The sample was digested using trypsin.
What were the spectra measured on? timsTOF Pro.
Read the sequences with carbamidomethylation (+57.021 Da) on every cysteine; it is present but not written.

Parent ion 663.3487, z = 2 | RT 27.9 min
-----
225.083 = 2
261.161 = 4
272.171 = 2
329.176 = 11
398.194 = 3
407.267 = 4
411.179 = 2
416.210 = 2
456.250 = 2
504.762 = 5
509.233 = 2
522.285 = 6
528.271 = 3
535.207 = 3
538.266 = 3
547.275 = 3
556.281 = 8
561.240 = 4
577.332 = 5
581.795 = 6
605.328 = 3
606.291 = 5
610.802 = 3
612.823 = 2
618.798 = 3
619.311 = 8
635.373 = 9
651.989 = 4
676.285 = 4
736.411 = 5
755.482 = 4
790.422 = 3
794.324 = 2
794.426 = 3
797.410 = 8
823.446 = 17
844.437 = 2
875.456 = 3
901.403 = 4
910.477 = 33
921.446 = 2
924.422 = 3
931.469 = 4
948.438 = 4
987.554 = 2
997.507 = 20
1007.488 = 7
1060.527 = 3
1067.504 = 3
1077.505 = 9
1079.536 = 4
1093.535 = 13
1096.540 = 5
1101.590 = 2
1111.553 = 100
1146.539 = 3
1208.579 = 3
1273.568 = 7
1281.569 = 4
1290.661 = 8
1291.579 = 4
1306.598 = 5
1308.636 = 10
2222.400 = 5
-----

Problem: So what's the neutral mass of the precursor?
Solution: The expression (m/z − 1.00728) × 2 evaluates to 1324.683 Da.

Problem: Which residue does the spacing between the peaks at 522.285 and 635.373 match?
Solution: Observed difference: 113.088. Matching residue: leucine or isoleucine (L/I). Residue mass: 113.084.

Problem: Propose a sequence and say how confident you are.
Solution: TINSSSTIDFIK (confidence 0.99)

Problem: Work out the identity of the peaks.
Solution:
- b3, 329.176
- b4-H2O, 398.194
- y3, 407.267
- b4, 416.210
- y4, 522.285
- y10-H2O²⁺, 547.275
- y10²⁺, 556.281
- y11²⁺, 612.823
- y5, 635.373
- y6, 736.411
- y7, 823.446
- b9-H2O, 901.403
- y8, 910.477
- y9, 997.507
- y10-H2O, 1093.535
- y10, 1111.553

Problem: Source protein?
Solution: NAD(P)-binding protein (PDIGIT_LOCUS8755, A0A9W4UGT4), residues 80 to 91.

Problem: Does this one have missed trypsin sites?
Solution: The peptide contains none.

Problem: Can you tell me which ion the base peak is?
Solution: The ion y10 accounts for m/z 1111.553: the last 10 residues (NSSSTIDFIK), charge 1+.

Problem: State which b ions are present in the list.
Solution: b3 and b4.